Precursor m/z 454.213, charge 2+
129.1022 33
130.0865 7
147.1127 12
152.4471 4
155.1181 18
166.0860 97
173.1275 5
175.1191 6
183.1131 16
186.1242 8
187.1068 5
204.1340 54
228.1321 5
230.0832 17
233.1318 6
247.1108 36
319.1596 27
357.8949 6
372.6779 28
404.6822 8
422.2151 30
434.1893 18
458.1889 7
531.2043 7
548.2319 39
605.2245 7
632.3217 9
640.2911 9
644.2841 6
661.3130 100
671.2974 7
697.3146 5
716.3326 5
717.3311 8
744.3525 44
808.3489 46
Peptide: VM(+15.99)LNDN(+0.98)GK
Match probability: 99%
Alternative assignments: none found
Calculated monoisotopic mass: 906.4117 Da; Intensity explained: 74%; Backbone bonds with an ion: 7 of 7; Organism: Saccharomyces cerevisiae
Peak annotations: y1+ at 147.1127; y2+ at 204.1340; y3+ at 319.1596; y4+ at 434.1893; y5+ at 548.2319; y6+ at 661.3130; y7+ at 808.3489; y7++ at 404.6822; b2+ at 247.1108; y1-H2O+ at 129.1022; y1-NH3+ at 130.0865; y2-H2O+ at 186.1242; y2-NH3+ at 187.1068; y5-NH3+ at 531.2043; y6-NH3+ at 644.2841; y7-CH4SO+ at 744.3525; y7-CH4SO++ at 372.6779; b2-CH4SO+ at 183.1131; b6-CH4SO+ at 640.2911; b7-CH4SO+ at 697.3146; precursor-CH4SO++ at 422.2151; internal-LN at 228.1321; internal-LNDN(+0.98) at 458.1889

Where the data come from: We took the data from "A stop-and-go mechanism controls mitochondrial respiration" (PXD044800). This sample is of Saccharomyces cerevisiae origin. Protein digestion was performed with trypsin. The instrument used was Orbitrap Exploris 480.